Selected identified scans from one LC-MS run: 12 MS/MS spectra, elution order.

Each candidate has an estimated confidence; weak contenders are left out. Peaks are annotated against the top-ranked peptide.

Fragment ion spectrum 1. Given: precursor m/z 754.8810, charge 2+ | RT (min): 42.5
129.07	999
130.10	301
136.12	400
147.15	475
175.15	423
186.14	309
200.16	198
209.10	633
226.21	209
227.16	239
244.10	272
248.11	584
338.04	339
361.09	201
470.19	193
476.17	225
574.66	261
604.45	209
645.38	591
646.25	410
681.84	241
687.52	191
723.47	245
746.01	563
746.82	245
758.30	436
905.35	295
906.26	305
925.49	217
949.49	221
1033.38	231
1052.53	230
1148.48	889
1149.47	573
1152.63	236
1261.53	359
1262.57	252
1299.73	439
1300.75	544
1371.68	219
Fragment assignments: 147.15 y1 +K, 248.11 y2 +T, 361.09 y3 +I, 476.17 y4 +D, 604.45 y5 +Q, 758.30 b7, 905.35 b8 +F, 1033.38 b9 +Q, 1148.48 b10 +D, 574.66 b10++, 1261.53 b11 +I, 681.84 b12++ +T, 129.07 y1-H2O, 746.01 p-H2O++, 1149.47 b10 isotope, 1262.57 b11 isotope
Proposed peptide: MRAGNDLFQDITK - very strong, 99%
Modifications: none; Elemental formula: C64H105N19O21S; Error: +1.4 ppm; Residues whose order the peaks leave open: M1-L7

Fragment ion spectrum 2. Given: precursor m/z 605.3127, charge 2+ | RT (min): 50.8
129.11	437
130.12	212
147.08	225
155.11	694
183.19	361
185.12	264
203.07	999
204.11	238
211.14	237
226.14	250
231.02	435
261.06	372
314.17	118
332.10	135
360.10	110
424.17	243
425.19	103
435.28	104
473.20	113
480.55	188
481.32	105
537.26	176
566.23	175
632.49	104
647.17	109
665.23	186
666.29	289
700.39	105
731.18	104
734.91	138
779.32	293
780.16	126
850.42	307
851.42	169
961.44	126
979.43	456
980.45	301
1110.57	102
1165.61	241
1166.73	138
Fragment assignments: 147.08 y1 +K, 261.06 y2 +N, 424.17 y3 +Y, 537.26 y4 +L, 666.29 y5 +E, 779.32 y6 +L, 850.42 y7 +A, 979.43 y8 +E, 1110.57 y9 +M, 231.02 b2 +VM, 360.10 b3 +E, 129.11 y1-H2O, 961.44 y8-H2O, 203.07 a2, 332.10 a3, 780.16 y6 isotope, 851.42 y7 isotope, 980.45 y8 isotope
Proposed peptide: VMEALELYNK - very strong, 99%
Modifications: none; Elemental formula: C54H88N12O17S; Error: -0.2 ppm; Residues whose order the peaks leave open: none

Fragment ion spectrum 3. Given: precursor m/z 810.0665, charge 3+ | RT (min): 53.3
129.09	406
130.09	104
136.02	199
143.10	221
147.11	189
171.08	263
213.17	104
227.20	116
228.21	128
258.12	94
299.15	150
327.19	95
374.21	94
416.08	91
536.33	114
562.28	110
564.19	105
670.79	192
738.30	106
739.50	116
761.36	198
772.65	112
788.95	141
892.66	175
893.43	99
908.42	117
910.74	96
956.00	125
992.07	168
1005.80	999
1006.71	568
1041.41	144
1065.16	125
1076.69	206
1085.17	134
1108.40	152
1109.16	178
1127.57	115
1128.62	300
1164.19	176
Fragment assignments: 147.11 y1 +K, 564.19 y6, 908.42 y9 +SEK, 536.33 y10++ +Y, 956.00 y18++, 1065.16 y20++ +M[+15.9949]A, 1108.40 y21++ +S, 739.50 y21+++, 772.65 y22+++ +V, 213.17 b2 +[+42.0106]-AV, 129.09 y1-H2O, 1041.41 b10-NH3, 761.36 b14++ or b22+++, 136.02 Imm-Y
Proposed peptide: [+42.0106]-AVSM[+15.9949]ACARPLISVYSEKGESSGK - strong, 90%
Modifications: acetylation on the N-terminus and oxidation on M4; Elemental formula: C102H170N28O36S2; Error: +0.1 ppm; Residues whose order the peaks leave open: M4-A5, C6-V13, S15-K17, G18-G22

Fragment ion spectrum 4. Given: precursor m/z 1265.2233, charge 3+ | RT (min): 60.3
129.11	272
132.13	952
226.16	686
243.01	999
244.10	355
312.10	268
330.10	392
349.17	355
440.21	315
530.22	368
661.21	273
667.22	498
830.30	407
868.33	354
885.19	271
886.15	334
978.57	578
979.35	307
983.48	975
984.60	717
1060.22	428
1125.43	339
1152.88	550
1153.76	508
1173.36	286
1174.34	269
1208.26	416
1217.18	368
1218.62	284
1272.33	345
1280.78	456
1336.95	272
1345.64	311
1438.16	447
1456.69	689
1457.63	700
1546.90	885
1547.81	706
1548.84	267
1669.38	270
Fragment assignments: 530.22 y4, 667.22 y5 +H, 830.30 y6 +Y, 1173.36 y9 +SQQ, 1456.69 y11 +PW, 885.19 y14++ +GQK, 978.57 y15++ +W, 1060.22 y16++ +Y, 1152.88 y18++ +GQ, 1280.78 y20++ +QQ, 243.01 b2 +NQ, 330.10 b3 +S, 312.10 b3-H2O, 661.21 b6-NH3, 1457.63 y11 isotope
Proposed peptide: NQSQGYNQWQQQGQYWGQKPWSQQYHQGYY - strong, 90%
Modifications: none; Elemental formula: C172H225N49O51; Error: -1.0 ppm; Residues whose order the peaks leave open: N1-Q2, Q4-Q10, G13-Q14, G17-K19, P20-W21, S22-Q24, Q27-Y30

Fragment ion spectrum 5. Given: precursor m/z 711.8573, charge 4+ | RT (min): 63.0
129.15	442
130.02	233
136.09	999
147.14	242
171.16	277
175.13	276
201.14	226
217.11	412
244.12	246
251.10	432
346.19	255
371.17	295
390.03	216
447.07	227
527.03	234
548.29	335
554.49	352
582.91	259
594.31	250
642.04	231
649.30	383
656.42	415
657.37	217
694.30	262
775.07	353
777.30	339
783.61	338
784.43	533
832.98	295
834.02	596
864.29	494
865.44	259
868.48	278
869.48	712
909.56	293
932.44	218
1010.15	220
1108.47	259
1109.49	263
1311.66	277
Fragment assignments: 175.13 y1 +R, 447.07 y5, 548.29 y6 +T, 649.30 y7 +T, 777.30 y9 +GA, 864.29 y10 +S, 1108.47 y12 +PF, 251.10 b2 +HL, 582.91 b10++, 1311.66 b11 +F, 656.42 b11++, 783.61 b14++ +PTG, 346.19 b3-H2O, 594.31 b5-H2O, 775.07 b14-H2O++, 865.44 y10 isotope
Proposed peptide: HLIFTAETHNFPTGVAPFSGATTGTGGR - strong, 90%
Modifications: none; Elemental formula: C127H190N36O39; Error: +0.4 ppm; Residues whose order the peaks leave open: H1-L2, I3-N10, P12-G14, V15-A16, P17-F18, G20-A21, G24-G27

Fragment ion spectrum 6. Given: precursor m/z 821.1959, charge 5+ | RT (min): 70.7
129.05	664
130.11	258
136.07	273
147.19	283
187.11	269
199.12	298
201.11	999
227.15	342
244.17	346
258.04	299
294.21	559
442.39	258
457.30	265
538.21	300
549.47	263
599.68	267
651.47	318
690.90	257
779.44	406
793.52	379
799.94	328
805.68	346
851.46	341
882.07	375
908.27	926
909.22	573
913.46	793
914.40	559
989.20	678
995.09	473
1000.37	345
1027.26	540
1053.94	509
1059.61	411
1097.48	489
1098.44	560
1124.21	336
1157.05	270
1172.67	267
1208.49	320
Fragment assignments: 147.19 y1 +K, 294.21 y2 +F, 913.46 y7, 457.30 y7++, 1000.37 y8 +S, 1097.48 y9 +P, 549.47 y9++, 538.21 b5, 651.47 b6 +L, 779.44 b7 +Q, 908.27 b8 +E, 1208.49 b11 +VNS, 989.20 b17++, 1053.94 b18++ +E, 129.05 y1-H2O, 201.11 a2, 909.22 b8 isotope, 914.40 y7 isotope
Proposed peptide: DLTAHLQEVNSELRNQQEASVEKEQQPSPEMFDFK - strong, 90%
Modifications: none; Elemental formula: C175H273N49O63S; Error: +1.1 ppm; Residues whose order the peaks leave open: D1-H5, V9-S11, E12-Q17, A19-Q26, P29-D33

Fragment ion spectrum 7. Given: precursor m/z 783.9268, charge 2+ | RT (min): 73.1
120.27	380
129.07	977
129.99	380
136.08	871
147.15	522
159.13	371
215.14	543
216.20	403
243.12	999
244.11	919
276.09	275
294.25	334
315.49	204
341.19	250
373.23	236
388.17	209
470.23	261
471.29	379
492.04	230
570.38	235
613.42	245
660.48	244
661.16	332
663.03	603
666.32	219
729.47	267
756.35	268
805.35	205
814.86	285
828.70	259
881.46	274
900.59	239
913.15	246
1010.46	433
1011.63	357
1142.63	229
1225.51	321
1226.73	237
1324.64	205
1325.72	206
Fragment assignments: 147.15 y1 +K, 294.25 y2 +F, 881.46 y7, 1010.46 y8 +E, 1225.51 y10 +SK, 613.42 y10++, 1324.64 y11 +V, 663.03 y11++, 243.12 b2 +LE, 900.59 b8, 1142.63 b10 +LE, 129.07 y1-H2O, 276.09 y2-H2O, 215.14 a2, 1325.72 y11 isotope
Proposed peptide: LEVSKETLLEMFK - very strong, 99%
Modifications: none; Elemental formula: C71H119N15O22S; Error: +1.0 ppm; Residues whose order the peaks leave open: L1-E2, S4-K5, T7-L8, L9-E10

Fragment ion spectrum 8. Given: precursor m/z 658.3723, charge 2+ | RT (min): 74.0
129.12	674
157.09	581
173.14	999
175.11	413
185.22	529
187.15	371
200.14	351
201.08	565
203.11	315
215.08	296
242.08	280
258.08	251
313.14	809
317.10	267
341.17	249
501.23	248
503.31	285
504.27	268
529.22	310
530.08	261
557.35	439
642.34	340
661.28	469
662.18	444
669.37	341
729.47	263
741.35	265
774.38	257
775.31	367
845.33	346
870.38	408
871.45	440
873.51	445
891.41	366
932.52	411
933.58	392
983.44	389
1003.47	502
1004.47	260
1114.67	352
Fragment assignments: 317.10 y3 +LGK, 503.31 y4 +W, 661.28 y6 +SA, 774.38 y7 +L, 845.33 y8 +A, 932.52 y9 +S, 1003.47 y10 +A, 185.22 b2 +AL, 313.14 b3 +Q, 129.12 y1-H2O, 157.09 a2, 1004.47 y10 isotope
Proposed peptide: ALQASALSAWLGK - very strong, 99%
Modifications: none; Elemental formula: C60H98N16O17; Error: +0.4 ppm; Residues whose order the peaks leave open: A1-L2, S8-A9, L11-K13

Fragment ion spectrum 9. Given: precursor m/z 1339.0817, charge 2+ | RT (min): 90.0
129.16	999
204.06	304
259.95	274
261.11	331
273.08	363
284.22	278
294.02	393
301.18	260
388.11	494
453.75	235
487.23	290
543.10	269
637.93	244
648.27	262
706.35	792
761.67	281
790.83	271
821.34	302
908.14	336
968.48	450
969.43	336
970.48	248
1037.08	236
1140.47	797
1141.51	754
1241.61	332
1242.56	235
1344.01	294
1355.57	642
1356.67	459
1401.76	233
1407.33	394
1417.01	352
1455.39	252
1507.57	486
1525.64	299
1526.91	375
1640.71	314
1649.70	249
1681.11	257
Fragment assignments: 294.02 y2 +FK, 706.35 y6, 821.34 y7 +D, 968.48 y8 +F, 1140.47 y10 +GD, 1241.61 y11 +T, 1355.57 y12 +N, 1525.64 y14 +GL, 1640.71 y15 +D, 908.14 b8, 261.11 b2-H2O, 648.27 b6-H2O, 969.43 y8 isotope, 1242.56 y11 isotope, 1356.67 y12 isotope
Proposed peptide: YDSGQDLEEDGLNTGDFDANNIFK - strong, 90%
Modifications: none; Elemental formula: C114H165N29O46; Error: +0.9 ppm; Residues whose order the peaks leave open: Y1-E8, G11-L12, G15-D16, A19-I22, F23-K24

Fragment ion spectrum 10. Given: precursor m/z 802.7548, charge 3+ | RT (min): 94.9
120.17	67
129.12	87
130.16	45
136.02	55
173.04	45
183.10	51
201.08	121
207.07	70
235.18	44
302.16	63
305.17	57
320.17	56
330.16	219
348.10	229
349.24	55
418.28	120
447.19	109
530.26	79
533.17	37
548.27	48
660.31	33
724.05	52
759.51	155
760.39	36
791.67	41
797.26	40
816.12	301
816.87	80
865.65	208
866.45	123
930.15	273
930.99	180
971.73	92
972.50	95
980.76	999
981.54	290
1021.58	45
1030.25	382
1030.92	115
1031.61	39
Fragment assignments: 305.17 y3 +GTK, 418.28 y4 +L, 533.17 y5 +D, 724.05 y13++, 759.51 y14++ +A, 816.12 y15++ +L, 865.65 y16++ +V, 930.15 y17++ +E, 980.76 y18++ +T, 1030.25 y19++ +V, 201.08 b2 +[+42.0106]-AS, 348.10 b3 +F, 447.19 b4 +V, 548.27 b5 +T, 129.12 y1-H2O, 971.73 y18-H2O++, 183.10 b2-H2O, 330.16 b3-H2O, 530.26 b5-H2O, 173.04 a2, 320.17 a3, 120.17 Imm-F
Proposed peptide: [+42.0106]-ASFVTEVLANSGRLEKEDLGTK - very strong, 99%
Modifications: acetylation on the N-terminus; Elemental formula: C104H172N28O37; Error: -0.5 ppm; Residues whose order the peaks leave open: A1-S2, N10-E17, G20-K22

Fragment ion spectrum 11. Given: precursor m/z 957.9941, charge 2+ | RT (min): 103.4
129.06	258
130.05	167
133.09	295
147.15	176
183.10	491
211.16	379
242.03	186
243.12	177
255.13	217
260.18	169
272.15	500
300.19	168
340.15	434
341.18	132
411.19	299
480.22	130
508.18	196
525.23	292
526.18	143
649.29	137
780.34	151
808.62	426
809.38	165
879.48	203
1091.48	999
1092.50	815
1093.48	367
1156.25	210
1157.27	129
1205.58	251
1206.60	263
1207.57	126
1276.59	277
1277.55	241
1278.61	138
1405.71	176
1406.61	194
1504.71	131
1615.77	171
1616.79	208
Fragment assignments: 147.15 y1 +K, 260.18 y2 +L, 649.29 y5 +NQF, 780.34 y6 +M, 879.48 y7 +V, 1091.48 y9 +PD, 1205.58 y10 +N, 1276.59 y11 +A, 1405.71 y12 +E, 1615.77 y14 +PL, 808.62 y14++, 300.19 b2 +WL, 129.06 y1-H2O, 272.15 a2, 1092.50 y9 isotope, 1277.55 y11 isotope, 1406.61 y12 isotope, 1616.79 y14 isotope
Proposed peptide: WLPLEANPDVMNQFLK - very strong, 99%
Modifications: none; Elemental formula: C89H135N21O24S; Error: +1.4 ppm; Residues whose order the peaks leave open: W1-L2, P3-L4, P8-D9, N12-F14

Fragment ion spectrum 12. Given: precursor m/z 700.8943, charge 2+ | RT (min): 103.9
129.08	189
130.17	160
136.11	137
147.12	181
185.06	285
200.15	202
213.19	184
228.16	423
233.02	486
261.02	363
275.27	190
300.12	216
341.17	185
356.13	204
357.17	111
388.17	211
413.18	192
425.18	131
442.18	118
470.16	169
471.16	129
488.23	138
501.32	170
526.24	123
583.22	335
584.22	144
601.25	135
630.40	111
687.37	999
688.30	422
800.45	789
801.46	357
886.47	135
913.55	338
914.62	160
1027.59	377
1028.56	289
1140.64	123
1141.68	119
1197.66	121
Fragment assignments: 147.12 y1 +K, 275.27 y2 +Q, 388.17 y3 +L, 501.32 y4 +L, 630.40 y5 +E, 687.37 y6 +G, 800.45 y7 +I, 913.55 y8 +L, 1027.59 y9 +N, 1140.64 y10 +L, 261.02 b2 +EM, 488.23 b4 +LN, 601.25 b5 +L, 129.08 y1-H2O, 356.13 b3-H2O, 470.16 b4-H2O, 583.22 b5-H2O, 233.02 a2, 688.30 y6 isotope, 801.46 y7 isotope, 914.62 y8 isotope, 1028.56 y9 isotope
Proposed peptide: EMLNLIGELLQK - very strong, 99%
Modifications: none; Elemental formula: C62H109N15O19S; Error: -0.3 ppm; Residues whose order the peaks leave open: E1-M2

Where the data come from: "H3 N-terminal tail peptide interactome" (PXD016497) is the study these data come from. Material from Xenopus laevis was analysed. Conditions of this sample: material: egg extract; extract: biotinylated H3.3 N-terminal tail peptide pull-down, streptavidin beads. For digestion, trypsin was used. Measured on Orbitrap Fusion (HCD). Fragments were measured at unit resolution, so match them within 0.5 m/z.